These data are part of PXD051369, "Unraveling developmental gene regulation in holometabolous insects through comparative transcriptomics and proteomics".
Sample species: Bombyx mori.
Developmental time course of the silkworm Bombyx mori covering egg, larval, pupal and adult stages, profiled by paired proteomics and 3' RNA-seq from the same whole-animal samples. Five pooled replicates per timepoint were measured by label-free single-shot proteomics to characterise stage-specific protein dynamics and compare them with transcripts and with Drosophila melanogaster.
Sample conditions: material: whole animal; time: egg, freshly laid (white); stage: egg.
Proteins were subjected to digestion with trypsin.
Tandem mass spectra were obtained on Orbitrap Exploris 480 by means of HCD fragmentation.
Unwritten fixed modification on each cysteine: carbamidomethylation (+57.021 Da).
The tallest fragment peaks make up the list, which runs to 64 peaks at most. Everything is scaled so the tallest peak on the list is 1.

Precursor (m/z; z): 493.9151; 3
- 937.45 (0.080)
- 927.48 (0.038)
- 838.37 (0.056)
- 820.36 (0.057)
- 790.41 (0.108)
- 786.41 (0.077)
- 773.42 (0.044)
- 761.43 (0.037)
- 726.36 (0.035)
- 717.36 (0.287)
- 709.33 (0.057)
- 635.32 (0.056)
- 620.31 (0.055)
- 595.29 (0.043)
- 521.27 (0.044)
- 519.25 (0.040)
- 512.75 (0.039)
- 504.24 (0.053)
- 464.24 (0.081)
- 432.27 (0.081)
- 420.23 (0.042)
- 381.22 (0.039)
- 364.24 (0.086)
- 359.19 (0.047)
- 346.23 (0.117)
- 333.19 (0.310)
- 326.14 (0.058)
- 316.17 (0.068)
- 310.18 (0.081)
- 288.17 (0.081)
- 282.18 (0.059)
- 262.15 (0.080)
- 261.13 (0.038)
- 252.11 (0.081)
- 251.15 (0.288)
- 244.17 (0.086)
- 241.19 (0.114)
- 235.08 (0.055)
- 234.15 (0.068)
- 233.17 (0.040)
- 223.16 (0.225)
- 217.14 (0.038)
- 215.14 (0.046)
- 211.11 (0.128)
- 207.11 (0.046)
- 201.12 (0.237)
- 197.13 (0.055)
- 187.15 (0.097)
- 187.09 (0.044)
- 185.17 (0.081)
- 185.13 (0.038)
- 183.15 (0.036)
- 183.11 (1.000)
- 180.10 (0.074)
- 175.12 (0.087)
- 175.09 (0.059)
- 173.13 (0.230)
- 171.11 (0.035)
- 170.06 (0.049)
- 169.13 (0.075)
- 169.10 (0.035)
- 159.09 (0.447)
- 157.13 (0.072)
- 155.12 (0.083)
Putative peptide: (pyro)-EVDINHGDSVVWK
Reliability: medium
Neutral mass: 1478.723 Da
Ions assigned:
- 937.45 (0.080) = none
- 927.48 (0.038) = y8
- 838.37 (0.056) = none
- 820.36 (0.057) = none
- 790.41 (0.108) = y7
- 786.41 (0.077) = none
- 773.42 (0.044) = none
- 761.43 (0.037) = none
- 726.36 (0.035) = none
- 717.36 (0.287) = none
- 709.33 (0.057) = none
- 635.32 (0.056) = y11 2+
- 620.31 (0.055) = none
- 595.29 (0.043) = none
- 521.27 (0.044) = y9 2+
- 519.25 (0.040) = none
- 512.75 (0.039) = y9-NH3 2+
- 504.24 (0.053) = none
- 464.24 (0.081) = y8 2+
- 432.27 (0.081) = y3
- 420.23 (0.042) = none
- 381.22 (0.039) = none
- 364.24 (0.086) = none
- 359.19 (0.047) = none
- 346.23 (0.117) = none
- 333.19 (0.310) = y2
- 326.14 (0.058) = b3
- 316.17 (0.068) = y2-NH3
- 310.18 (0.081) = none
- 288.17 (0.081) = none
- 282.18 (0.059) = none
- 262.15 (0.080) = none
- 261.13 (0.038) = none
- 252.11 (0.081) = none
- 251.15 (0.288) = none
- 244.17 (0.086) = none
- 241.19 (0.114) = none
- 235.08 (0.055) = none
- 234.15 (0.068) = none
- 233.17 (0.040) = none
- 223.16 (0.225) = none
- 217.14 (0.038) = none
- 215.14 (0.046) = none
- 211.11 (0.128) = b2
- 207.11 (0.046) = none
- 201.12 (0.237) = none
- 197.13 (0.055) = none
- 187.15 (0.097) = none
- 187.09 (0.044) = none
- 185.17 (0.081) = none
- 185.13 (0.038) = none
- 183.15 (0.036) = none
- 183.11 (1.000) = a2
- 180.10 (0.074) = none
- 175.12 (0.087) = none
- 175.09 (0.059) = none
- 173.13 (0.230) = none
- 171.11 (0.035) = none
- 170.06 (0.049) = none
- 169.13 (0.075) = none
- 169.10 (0.035) = none
- 159.09 (0.447) = imm(W)
- 157.13 (0.072) = none
- 155.12 (0.083) = none